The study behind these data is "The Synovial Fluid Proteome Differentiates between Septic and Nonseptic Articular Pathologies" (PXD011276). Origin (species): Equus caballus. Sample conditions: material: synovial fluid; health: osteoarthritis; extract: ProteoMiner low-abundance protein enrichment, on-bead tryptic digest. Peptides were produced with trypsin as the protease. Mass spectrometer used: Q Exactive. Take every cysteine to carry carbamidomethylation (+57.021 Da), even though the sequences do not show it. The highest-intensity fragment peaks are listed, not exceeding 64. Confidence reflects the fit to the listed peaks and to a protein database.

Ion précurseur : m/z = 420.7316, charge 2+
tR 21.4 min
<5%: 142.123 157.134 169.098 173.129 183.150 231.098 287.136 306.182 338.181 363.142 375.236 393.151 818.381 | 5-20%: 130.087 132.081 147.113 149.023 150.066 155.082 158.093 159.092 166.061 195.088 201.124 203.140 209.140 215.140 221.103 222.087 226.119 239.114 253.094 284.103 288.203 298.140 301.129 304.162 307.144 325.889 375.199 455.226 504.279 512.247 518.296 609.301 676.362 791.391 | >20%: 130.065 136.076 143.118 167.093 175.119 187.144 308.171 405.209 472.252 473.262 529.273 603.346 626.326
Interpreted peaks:
  187.14 a2
  626.33 y6
  529.27 y5
  175.12 y1
  472.25 y4
  155.08 int(PG)
  158.09 y1-NH3
  215.14 b2
  375.20 y3
  609.30 y6-NH3
  304.16 y2
  226.12 int(GPA)
  455.23 y4-NH3
  298.14 int(PAE)
  512.25 y5-NH3
  287.14 y2-NH3
  169.10 int(PA)
Candidates:
1. TLPGPAER (0.99)
Modified residues: none; Theoretical neutral mass: 839.4501 Da; Precursor error: -1.7 ppm; Backbone bonds with an ion: 6 of 7; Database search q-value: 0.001; Source protein: Latent-transforming growth factor beta-binding protein 2 (LTBP2, A0A3Q2GXC3); Order not shown by the fragments: T1-L2